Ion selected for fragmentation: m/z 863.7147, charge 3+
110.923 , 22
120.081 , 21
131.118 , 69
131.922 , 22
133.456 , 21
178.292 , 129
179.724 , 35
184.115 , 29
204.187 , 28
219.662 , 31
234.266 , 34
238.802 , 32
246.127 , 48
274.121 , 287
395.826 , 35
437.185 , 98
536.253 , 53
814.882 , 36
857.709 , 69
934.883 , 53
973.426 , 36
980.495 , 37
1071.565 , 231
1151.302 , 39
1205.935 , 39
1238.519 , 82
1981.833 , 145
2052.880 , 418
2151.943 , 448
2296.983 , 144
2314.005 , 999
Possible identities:
  LC(+57.02)YVALGFEQEM(+15.99)ATAASSSS(+79.97)LEK picked at isotope +1 (20%)
  LC(+57.02)YVALGFEQEM(+15.99)ATAASSS(+79.97)SLEK picked at isotope +1 (15%)
  LC(+57.02)YVALGFEQEM(+15.99)ATAAS(+79.97)SSSLEK picked at isotope +1 (10%)
  LC(+57.02)YVALGFEQEM(+15.99)ATAASS(+79.97)SSLEK picked at isotope +1 (10%)
  none of these (45%)
The site of the modification is ambiguous.
Neutral mass: 2588.122 Da (M+1 peak)
Peak assignments, assuming the first: y(17)²⁺ (934.883), y(18) (1981.833), y(19) (2052.880), y(20) (2151.943), b(2) (274.121), b(3) (437.185), b(4) (536.253), y(21)-H2O (2296.983), a(2) (246.127), p-NH3³⁺ (857.709), Imm-F (120.081)

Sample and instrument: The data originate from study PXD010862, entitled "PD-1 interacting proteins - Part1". Sample source (organism): Mus musculus. Experimental condition: material: CD4+ effector T cells; extract: Strep-Tactin affinity purification of PD-1 complexes. Digested with trypsin. The mass spectrometer used for acquisition was Orbitrap Fusion Lumos. Fragment peaks have been charge-reduced to 1+ wherever their charge could be determined.